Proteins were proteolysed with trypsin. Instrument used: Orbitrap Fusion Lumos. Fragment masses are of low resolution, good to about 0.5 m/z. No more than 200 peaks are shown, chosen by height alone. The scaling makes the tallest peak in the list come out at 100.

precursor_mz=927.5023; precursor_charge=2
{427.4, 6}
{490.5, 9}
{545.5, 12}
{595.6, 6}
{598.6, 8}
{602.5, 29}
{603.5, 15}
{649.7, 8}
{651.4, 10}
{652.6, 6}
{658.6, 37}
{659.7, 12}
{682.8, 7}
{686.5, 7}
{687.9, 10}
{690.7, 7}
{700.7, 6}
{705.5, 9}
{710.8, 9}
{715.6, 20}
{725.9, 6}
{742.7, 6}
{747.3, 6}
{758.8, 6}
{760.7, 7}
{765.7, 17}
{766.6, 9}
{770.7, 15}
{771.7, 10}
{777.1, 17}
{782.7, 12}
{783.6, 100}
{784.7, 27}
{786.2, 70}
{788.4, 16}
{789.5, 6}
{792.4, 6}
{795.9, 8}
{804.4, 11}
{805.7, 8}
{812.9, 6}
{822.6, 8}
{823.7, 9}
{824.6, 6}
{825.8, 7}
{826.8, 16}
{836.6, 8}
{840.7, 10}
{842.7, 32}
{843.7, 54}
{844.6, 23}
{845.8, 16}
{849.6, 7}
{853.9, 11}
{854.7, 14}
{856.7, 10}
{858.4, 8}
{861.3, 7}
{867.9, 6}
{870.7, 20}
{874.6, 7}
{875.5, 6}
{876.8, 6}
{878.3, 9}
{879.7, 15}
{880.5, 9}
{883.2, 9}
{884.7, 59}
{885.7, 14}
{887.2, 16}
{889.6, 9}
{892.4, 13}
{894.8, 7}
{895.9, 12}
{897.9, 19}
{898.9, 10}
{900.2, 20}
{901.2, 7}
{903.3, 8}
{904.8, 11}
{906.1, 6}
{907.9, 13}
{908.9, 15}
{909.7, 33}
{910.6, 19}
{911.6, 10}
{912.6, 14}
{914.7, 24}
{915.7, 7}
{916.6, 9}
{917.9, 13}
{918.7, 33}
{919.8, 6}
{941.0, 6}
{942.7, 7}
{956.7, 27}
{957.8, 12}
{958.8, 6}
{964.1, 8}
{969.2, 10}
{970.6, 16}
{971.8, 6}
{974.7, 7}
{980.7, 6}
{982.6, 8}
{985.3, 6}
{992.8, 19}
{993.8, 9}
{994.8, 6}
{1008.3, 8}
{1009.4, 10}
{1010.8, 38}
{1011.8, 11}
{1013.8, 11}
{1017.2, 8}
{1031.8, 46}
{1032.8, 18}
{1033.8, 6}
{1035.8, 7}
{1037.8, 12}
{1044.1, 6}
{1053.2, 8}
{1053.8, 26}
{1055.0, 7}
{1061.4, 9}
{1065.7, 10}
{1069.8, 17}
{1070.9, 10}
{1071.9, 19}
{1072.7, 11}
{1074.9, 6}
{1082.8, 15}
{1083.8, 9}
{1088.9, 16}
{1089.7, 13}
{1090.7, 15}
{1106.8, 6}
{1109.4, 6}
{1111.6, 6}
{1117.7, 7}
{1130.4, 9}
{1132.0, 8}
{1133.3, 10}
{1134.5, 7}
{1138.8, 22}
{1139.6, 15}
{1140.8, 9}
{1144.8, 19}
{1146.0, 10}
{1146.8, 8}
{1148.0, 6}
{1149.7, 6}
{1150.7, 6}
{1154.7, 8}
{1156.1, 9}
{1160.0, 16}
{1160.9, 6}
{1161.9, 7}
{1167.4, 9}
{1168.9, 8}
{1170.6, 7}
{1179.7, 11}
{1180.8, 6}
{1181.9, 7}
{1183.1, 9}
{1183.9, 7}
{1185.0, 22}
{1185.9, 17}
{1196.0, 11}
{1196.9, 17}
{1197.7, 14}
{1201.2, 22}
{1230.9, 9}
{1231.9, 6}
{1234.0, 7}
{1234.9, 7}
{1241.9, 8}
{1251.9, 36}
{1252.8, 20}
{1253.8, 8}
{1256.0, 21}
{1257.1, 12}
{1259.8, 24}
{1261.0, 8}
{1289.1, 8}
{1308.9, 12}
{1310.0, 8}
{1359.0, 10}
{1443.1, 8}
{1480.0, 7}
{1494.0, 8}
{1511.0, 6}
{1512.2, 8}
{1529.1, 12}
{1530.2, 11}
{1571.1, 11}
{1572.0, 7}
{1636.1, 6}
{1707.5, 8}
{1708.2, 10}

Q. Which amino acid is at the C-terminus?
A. Lysine [K].

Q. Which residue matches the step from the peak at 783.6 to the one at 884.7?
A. A gap of 101.1 fits threonine (T), residue mass 101.0.

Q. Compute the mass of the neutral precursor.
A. By the relation M = (m/z − 1.00728) × 2, M is 1852.990 Da.

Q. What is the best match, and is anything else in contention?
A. IGLPDVDLFTPPDVVEK
Confidence in the match: almost certain
Alternative assignments: none in contention

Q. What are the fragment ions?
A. y6 (686.5), y7 (783.6), y8 (884.7), y9 (1031.8), y10 (1144.8), y11 (1259.8), y12 (1359.0), y14 (1571.1), y14 2+ (786.2), y15 2+ (842.7), b6 (595.6), b8 (823.7), b9 (970.6), b10 (1071.9), b11 (1168.9), b14 (1480.0), parent-H2O 2+ (918.7), y7 isotope (784.7), y8 isotope (885.7), b9 isotope (971.8), y9 isotope (1032.8), b10 isotope (1072.7), y11 isotope (1261.0), y14 isotope (1572.0)

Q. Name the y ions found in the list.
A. y6, y7, y8, y9, y10, y11, y12, y14 and y15.

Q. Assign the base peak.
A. m/z 783.6 is due to y7, that is, the last 7 residues (PPDVVEK), charge 1+.